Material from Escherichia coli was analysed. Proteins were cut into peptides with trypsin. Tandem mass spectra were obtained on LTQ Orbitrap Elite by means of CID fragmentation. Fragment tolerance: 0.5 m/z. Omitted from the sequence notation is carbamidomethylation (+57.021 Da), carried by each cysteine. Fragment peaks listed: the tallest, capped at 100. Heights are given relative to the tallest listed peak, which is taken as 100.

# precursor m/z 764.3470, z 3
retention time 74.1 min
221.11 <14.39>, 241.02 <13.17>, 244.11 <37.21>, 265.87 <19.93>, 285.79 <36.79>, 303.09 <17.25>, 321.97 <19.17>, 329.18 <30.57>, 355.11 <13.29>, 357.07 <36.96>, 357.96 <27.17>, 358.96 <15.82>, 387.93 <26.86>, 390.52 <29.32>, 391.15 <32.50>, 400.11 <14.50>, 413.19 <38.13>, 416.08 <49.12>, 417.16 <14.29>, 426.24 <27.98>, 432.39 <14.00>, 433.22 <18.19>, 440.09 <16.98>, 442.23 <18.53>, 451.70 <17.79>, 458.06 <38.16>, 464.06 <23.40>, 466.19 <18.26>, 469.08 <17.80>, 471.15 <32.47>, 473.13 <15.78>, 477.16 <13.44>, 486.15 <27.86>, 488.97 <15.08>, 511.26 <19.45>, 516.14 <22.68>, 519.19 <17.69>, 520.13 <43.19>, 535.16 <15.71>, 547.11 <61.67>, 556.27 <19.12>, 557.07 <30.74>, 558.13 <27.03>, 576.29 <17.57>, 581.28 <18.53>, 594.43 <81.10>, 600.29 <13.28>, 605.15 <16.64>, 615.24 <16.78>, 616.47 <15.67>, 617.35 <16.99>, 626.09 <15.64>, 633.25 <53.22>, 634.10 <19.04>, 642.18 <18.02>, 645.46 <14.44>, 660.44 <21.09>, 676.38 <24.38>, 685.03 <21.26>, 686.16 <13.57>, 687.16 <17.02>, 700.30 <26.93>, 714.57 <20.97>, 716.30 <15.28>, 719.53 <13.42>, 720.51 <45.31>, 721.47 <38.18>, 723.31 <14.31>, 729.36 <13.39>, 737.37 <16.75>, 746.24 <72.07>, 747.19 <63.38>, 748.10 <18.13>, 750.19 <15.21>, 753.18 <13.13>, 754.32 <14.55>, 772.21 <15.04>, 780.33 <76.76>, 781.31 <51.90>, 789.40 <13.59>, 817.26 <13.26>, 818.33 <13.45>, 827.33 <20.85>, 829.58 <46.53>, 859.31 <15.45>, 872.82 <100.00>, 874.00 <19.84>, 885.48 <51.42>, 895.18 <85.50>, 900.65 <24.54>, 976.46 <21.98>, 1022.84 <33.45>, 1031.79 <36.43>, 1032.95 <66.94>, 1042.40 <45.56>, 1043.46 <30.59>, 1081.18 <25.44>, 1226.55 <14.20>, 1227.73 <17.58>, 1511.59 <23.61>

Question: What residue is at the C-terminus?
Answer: K, lysine.

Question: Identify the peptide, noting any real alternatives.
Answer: MPGGGFSAGTGGGNTFDGEYQRK (near certain, 99%)

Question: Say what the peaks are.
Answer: y17^2+ 872.82, y7 895.18, y4 594.43, y6 780.33, b6 547.11, y16^2+ 829.58, y8 1042.40, y12^3+ 458.06, y3-18 413.19, y21^2+ 1031.79, y8 iso1 1043.46, b17 1511.59, y4-18 or y17-18^3+ 576.29, y2 303.09, b8-18 687.16, b12^2+ 488.97, b5 400.11, y5 723.31

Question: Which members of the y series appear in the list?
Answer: y2, y4, y5, y6, y7, y8, y12, y16, y17 and y21.

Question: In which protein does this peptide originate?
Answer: UPF0716 protein FxsA (fxsA, P37147), residues 121 to 143.

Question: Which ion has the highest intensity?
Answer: That peak, m/z 872.82, is y17^2+: the last 17 residues (SAGTGGGNTFDGEYQRK), charge 2+.

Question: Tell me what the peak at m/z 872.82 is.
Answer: You are looking at y17^2+ at m/z 872.82, which corresponds to the last 17 residues (SAGTGGGNTFDGEYQRK), charge 2+.